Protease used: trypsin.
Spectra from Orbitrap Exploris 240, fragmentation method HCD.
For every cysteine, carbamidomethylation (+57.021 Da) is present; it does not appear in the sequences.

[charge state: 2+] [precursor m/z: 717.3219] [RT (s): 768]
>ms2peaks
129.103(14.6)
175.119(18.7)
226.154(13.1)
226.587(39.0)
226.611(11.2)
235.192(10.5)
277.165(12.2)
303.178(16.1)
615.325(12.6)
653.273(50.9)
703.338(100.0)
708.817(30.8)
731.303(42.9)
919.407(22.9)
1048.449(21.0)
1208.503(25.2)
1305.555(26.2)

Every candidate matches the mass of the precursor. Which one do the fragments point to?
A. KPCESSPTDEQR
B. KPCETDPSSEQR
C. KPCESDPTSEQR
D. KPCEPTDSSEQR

B, sequence KPCETDPSSEQR. Counting the matched b and y ions gives 8 for A, 10 for B, 8 for C and 8 for D.

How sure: 0.99
Peak identities:
175.119 y1
226.154 b2
303.178 y2
653.273 y11^2+
703.338 y6
708.817 precursor-17^2+
731.303 b6
919.407 y8
1048.449 y9
1208.503 y10
1305.555 y11